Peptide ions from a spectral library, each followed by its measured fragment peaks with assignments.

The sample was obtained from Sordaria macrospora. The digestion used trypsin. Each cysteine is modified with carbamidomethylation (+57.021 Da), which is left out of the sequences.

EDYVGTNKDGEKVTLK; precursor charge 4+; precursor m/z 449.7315
129.102  502 = y1-H2O; 130.086  207 = y1-NH3; 131.081  52 = internal-GT-CO
136.076  1000 = imm(Y); 141.065  49 = internal-GT-H2O; 147.112  252 = y1
158.092  41; 159.076  79 = internal-GT; 175.118  63
181.060  169; 187.144  44; 199.071  100
217.082  29 = a2; 226.119  82; 227.065  97 = b2-H2O
235.143  310 = internal-YV-CO; 240.134  29; 242.186  29 = y2-H2O
243.144  42 = internal-NK; 251.102  182 = internal-DY-CO; 260.197  62 = y2
263.140  40 = internal-YV; 279.097  47 = internal-DY; 301.790  28
344.123  60; 361.196  53; 361.244  135 = y3
362.135  97; 390.130  68 = b3-H2O; 404.250  29
411.560  28; 411.900  62; 424.903  65
430.906  80; 432.236  83; 442.301  37 = y4-H2O
443.190  97; 460.312  164 = y4; 461.202  39
516.239  93; 558.301  57; 561.274  62
588.407  65 = y5; 613.271  35; 614.389  87
617.847  62; 636.348  89 = y12-H2O 2+; 636.850  133 = y12-H2O 2+ isotope
637.343  34; 645.858  132; 672.320  63
695.390  35; 702.305  49; 774.471  345 = y7
812.388  26; 871.474  26; 889.499  183 = y8
1017.588  88 = y9; 1131.641  234 = y10; 1232.683  52 = y11
1271.690  156 = y12-H2O; 1289.704  926 = y12; 1371.758  32 = y13-NH3
1388.769  139 = y13
Estimated probability: 0.99

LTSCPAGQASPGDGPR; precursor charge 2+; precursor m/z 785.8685
120.080  69; 129.102  37; 130.086  34
133.043  89 = imm(C(cam)); 173.091  36; 185.091  132
187.144  63 = a2; 203.102  82; 215.138  149 = b2
218.150  52; 220.075  33; 221.128  772
248.069  71; 249.124  423; 256.129  121 = internal-ASP
284.160  95 = b3-H2O; 301.186  64; 302.135  34
319.197  186; 329.127  35 = internal-CPA; 329.192  487 = y3
332.161  119; 350.171  86; 385.173  37
393.249  74; 403.183  36; 415.193  73
433.226  92; 444.191  80 = b4-H2O; 462.203  72 = b4
468.217  44; 486.231  113; 504.263  142
555.268  96 = y12 2+; 555.773  208; 598.296  338 = y6
615.273  33; 618.315  123; 633.290  41
635.782  82; 644.313  32; 685.327  218 = y7
707.351  48; 719.370  222; 756.361  306 = y8
768.356  32; 777.364  29 = p-NH3 2+; 820.419  280
884.425  69 = y9; 886.397  29 = b9; 903.444  42
921.465  599; 941.440  150 = y10; 942.453  264
1012.483  63 = y11; 1013.483  154; 1032.479  160
1050.504  580; 1109.534  381 = y12; 1110.536  1000
1121.547  414; 1222.599  284; 1323.637  287
1357.587  83
Estimated probability: 0.99